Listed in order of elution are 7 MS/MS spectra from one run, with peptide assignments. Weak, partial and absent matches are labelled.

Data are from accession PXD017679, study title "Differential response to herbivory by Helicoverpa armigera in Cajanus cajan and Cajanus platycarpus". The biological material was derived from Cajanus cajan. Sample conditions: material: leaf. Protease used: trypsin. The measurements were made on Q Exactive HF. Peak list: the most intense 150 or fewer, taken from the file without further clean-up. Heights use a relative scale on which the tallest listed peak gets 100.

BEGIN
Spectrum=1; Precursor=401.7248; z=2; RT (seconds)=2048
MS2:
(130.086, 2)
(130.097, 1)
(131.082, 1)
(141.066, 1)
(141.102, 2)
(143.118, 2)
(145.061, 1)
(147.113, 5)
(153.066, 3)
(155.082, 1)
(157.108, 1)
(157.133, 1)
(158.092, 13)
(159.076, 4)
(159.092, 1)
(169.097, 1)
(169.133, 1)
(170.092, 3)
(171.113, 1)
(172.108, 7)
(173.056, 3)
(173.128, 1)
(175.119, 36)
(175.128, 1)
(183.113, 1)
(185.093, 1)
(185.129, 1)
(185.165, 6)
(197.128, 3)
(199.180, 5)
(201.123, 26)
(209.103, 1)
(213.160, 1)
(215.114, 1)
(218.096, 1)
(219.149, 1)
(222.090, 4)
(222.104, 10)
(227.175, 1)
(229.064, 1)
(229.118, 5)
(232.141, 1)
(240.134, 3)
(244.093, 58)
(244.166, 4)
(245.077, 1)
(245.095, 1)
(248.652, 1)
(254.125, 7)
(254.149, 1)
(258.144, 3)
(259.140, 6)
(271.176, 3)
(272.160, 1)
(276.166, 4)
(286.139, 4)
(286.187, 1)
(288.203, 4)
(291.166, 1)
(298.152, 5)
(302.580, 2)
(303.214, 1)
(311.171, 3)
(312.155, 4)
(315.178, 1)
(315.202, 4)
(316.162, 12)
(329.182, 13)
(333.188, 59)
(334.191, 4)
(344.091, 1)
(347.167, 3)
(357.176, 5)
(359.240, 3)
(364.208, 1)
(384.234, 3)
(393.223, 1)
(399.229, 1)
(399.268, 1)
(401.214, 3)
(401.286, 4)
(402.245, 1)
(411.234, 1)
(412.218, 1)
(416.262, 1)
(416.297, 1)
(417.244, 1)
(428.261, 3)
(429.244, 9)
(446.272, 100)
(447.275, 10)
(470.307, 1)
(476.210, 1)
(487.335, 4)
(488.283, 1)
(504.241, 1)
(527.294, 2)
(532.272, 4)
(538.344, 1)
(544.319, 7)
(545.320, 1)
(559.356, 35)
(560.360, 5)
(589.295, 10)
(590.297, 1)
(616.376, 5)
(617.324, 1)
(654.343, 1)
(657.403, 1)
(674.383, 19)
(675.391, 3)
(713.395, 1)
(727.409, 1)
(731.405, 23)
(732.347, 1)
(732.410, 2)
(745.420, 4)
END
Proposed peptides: unidentified
Observed mass: 801.435 Da

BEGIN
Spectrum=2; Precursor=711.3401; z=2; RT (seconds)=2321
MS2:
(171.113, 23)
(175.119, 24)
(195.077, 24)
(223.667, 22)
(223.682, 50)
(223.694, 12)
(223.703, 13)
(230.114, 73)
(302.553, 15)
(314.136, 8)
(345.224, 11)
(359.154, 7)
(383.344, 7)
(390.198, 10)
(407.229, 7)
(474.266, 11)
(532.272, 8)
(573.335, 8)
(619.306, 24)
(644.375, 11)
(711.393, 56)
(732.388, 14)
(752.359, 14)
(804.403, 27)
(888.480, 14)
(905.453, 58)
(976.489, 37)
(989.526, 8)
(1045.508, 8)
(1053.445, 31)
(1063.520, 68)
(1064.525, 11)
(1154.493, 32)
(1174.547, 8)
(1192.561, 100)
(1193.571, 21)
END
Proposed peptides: none found
Observed mass: 1420.666 Da

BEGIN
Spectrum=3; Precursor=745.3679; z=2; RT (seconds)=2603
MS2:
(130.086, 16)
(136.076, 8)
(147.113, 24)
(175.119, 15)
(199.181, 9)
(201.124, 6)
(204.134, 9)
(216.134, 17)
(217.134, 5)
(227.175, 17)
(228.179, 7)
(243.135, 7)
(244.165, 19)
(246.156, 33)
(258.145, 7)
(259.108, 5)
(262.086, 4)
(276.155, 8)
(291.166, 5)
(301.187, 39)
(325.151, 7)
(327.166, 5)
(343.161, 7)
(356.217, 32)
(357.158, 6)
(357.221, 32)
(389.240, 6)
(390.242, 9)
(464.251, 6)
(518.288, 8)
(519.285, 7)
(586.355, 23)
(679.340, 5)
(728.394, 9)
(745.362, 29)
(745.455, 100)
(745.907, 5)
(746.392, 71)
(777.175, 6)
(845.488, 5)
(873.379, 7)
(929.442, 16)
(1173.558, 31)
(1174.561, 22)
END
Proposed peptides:
- TSKPFSYTNYPGK (highly likely)
Mass error: -2.4 ppm | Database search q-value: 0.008 | Observed mass: 1488.721 Da | Residues whose order the peaks leave open: T1-K3, P4-F5, S6-Y7, T8-N9
What each peak is: 147.11 y1; 204.13 y2; 301.19 y3; 464.25 y4; 679.34 y6; 929.44 y8; 1173.56 y10; 130.09 y1-NH3; 136.08 Imm-Y; 1174.56 y10 M+1

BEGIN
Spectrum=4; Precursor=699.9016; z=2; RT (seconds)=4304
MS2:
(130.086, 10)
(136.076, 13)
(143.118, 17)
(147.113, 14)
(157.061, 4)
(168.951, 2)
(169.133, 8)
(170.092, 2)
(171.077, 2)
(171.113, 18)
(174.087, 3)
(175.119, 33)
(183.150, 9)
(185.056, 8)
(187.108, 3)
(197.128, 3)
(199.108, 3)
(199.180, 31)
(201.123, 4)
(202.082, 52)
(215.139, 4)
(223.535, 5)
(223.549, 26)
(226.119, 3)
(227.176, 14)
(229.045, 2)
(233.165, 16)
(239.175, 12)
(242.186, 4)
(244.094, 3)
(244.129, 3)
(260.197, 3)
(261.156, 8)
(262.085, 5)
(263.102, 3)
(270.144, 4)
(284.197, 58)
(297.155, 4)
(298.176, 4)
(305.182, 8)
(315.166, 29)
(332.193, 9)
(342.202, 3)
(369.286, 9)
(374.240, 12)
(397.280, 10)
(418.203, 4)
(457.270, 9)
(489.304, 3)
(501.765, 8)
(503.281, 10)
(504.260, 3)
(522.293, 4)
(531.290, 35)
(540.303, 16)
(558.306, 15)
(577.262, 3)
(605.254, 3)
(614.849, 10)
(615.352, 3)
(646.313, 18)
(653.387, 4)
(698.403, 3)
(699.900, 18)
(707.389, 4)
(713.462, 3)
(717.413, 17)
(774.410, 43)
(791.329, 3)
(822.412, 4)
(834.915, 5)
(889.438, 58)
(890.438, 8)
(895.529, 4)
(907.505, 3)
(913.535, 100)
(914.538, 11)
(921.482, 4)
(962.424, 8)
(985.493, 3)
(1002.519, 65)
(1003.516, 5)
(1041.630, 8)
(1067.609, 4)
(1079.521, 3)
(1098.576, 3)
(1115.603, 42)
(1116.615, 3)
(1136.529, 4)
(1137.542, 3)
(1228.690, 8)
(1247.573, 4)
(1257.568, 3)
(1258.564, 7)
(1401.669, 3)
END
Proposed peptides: unidentified
Observed mass: 1397.789 Da

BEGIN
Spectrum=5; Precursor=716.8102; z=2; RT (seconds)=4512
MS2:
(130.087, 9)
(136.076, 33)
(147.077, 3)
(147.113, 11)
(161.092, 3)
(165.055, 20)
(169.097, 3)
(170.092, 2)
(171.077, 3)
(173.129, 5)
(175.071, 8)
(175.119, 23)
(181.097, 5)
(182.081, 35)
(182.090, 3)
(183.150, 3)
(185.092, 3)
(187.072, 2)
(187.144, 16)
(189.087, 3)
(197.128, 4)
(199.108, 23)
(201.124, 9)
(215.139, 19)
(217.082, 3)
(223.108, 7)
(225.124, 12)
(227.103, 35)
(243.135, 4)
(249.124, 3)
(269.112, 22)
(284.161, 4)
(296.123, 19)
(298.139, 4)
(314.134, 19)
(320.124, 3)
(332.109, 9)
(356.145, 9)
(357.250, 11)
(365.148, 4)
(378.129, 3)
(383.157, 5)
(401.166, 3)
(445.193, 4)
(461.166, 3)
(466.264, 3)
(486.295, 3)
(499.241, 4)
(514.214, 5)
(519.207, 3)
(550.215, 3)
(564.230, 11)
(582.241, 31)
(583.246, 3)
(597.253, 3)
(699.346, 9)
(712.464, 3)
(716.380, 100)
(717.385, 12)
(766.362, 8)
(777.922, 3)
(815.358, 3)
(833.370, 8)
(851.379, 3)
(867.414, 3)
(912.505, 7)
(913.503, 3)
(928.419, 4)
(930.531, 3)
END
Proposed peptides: unknown
Observed mass: 1431.606 Da

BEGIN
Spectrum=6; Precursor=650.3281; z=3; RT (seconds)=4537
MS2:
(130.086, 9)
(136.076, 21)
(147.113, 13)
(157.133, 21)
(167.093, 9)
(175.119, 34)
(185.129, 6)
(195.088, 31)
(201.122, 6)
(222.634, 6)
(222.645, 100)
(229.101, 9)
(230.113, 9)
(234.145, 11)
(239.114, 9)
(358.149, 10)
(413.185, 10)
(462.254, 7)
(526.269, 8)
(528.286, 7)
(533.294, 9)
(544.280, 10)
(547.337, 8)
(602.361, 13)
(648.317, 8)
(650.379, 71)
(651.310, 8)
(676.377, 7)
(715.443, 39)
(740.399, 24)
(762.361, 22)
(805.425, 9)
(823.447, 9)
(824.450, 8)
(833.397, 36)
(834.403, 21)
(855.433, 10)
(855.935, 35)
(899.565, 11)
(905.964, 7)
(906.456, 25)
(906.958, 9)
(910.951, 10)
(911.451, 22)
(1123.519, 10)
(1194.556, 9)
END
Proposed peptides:
- IPMTTPVFTQANDADLSK (almost certain)
Mass error: +0.7 ppm | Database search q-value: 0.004 | Observed mass: 1947.962 Da | Residues whose order the peaks leave open: I1-T5, P6-V7, F8-Q10, D15-L16
What each peak is: 147.11 y1; 234.15 y2; 462.25 y4; 533.29 y5; 648.32 y6; 762.36 y7; 833.40 y8; 544.28 b5; 740.40 b7; 130.09 y1-NH3; 526.27 b5-H2O; 834.40 y8 M+1
Another precursor seems to contribute: GHYLNATAGTC[Carbamidomethyl]EEMIKR/3 at m/z 650.98, with 175.12 y1; 195.09 b2; 358.15 b3; 547.34 y4; 676.38 y5; 805.43 y6; 1123.52 y9; 1194.56 y10

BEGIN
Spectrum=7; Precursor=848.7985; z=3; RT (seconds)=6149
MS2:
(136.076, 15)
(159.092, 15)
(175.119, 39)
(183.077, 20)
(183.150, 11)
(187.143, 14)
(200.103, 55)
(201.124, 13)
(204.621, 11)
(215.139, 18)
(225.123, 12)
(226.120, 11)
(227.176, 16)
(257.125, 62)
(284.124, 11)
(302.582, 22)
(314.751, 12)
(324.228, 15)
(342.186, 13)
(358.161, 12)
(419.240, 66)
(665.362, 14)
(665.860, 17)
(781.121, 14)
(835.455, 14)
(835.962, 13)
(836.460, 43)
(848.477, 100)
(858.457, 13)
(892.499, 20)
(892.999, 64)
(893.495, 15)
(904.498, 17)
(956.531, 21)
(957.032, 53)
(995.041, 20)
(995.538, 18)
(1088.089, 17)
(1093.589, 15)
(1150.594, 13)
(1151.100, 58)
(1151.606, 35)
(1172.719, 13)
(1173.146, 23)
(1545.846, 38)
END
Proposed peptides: unknown
Observed mass: 2543.374 Da